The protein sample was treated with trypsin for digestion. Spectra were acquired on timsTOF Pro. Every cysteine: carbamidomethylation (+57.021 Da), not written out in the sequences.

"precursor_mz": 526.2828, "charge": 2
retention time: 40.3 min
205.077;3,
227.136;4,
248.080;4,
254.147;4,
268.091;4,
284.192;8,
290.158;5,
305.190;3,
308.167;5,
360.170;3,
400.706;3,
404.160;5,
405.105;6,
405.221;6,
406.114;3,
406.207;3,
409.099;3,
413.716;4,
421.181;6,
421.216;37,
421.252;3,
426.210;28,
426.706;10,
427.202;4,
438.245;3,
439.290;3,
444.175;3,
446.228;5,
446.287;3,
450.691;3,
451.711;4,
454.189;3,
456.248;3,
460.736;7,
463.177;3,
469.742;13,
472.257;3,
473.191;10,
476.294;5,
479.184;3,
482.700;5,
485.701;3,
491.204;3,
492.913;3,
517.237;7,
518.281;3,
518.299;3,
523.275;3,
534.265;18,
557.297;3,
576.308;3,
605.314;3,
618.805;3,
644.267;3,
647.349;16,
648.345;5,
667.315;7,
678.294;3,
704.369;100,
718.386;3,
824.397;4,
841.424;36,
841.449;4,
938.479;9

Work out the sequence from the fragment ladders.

A precursor at m/z 526.2828 with charge 2+ means a neutral mass of 1050.551 Da.

Here is the y series, read from the C-terminus and starting from water plus a proton (19.018):
y(n) 421.181: +402.163 = residues not identified by this step
y(n) 534.265: +113.084 = L/I
y(n) 647.349: +113.084 = L/I
y(n) 704.369: +57.020 = G
y(n) 841.424: +137.055 = H
y(n) 938.479: +97.055 = P
Gap between the last y ion and the whole peptide (MH+): 113.08 = L/I

With a proton (1.007) as the starting point, the b ladder from the N-terminus reads:
b(n) 405.221: +404.214 = residues not identified by this step
b(n) 518.299: +113.078 = L/I

Reading, N- to C-terminus: LPHGLL<402.163> (unresolved stretches are given as masses). L = Leu or Ile.

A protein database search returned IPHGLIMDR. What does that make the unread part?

- MDR: calculated 402.169, observed 402.163
The whole peptide comes to 1050.564 Da, against 1050.551 measured.

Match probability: 0.99
Assignments: int(GLI) at 284.192, int(HGL) at 308.167, y3-NH3 at 404.160, b4 at 405.221, y3 at 421.181, y7++ at 421.216, int(HGLI) at 421.252, y8-H2O++ at 460.736, y8++ at 469.742, y4-NH3 at 517.237, b5 at 518.299, y4 at 534.265, y5 at 647.349, y6 at 704.369, y7-NH3 at 824.397, y7 at 841.424, y8 at 938.479